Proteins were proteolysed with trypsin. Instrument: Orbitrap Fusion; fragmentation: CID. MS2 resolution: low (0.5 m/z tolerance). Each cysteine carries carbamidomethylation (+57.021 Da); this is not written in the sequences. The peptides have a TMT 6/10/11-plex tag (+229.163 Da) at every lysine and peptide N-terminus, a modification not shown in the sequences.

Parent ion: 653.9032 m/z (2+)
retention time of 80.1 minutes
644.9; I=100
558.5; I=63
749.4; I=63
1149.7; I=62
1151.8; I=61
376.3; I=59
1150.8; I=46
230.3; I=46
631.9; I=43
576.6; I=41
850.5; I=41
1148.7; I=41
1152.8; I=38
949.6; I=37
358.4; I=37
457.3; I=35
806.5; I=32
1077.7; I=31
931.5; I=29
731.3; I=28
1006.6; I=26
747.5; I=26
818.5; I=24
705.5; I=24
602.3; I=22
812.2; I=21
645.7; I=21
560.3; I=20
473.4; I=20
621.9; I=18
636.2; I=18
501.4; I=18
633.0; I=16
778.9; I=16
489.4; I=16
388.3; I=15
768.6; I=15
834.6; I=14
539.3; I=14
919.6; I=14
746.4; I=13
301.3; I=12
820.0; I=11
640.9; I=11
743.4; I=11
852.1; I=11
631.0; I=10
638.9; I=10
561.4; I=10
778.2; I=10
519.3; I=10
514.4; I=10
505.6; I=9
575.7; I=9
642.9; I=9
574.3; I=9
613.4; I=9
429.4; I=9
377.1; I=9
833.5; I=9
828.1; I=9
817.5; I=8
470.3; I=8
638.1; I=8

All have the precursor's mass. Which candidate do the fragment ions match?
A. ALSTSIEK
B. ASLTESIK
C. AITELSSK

B
b and y ions with a match: 9 for A, 14 for B and 5 for C.

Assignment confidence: 99%
What each peak is:
376.3	y1
489.4	y2
576.6	y3
705.5	y4
806.5	y5
919.6	y6
1006.6	y7
301.3	b1
388.3	b2
501.4	b3
602.3	b4
731.3	b5
818.5	b6
931.5	b7
473.4	a3
644.9	precursor-H2O++
377.1	y1 M+1